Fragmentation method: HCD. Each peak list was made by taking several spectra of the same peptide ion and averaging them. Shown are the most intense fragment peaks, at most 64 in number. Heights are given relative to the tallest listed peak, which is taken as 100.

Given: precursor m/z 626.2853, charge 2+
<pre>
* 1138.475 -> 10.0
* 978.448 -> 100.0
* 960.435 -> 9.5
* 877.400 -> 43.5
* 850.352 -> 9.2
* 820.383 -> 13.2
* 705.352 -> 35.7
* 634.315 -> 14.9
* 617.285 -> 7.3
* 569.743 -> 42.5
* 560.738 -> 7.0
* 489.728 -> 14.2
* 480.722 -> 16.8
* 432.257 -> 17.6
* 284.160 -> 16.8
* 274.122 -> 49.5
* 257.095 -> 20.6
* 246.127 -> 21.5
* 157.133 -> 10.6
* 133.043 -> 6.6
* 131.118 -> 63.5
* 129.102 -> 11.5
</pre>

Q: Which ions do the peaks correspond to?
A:
- 432.26: y3 +REK
- 634.32: y5 +SD
- 705.35: y6 +A
- 820.38: y7 +D
- 877.40: y8 +G
- 978.45: y9 +T
- 489.73: y9(2+)
- 1138.48: y10 +C(+57.02)
- 569.74: y10(2+)
- 274.12: b2 +LC(+57.02)
- 129.10: y1-H2O
- 960.44: y9-H2O
- 480.72: y9-H2O(2+)
- 560.74: y10-H2O(2+)
- 246.13: a2
- 617.29: prec-H2O(2+)
- 133.04: imm(C(cam))

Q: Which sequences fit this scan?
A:
* LC(+57.02)TGDASDREK	0.99

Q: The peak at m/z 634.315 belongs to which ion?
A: The peak at m/z 634.315 comes from y5, that is, the last 5 residues (SDREK), charge 1+.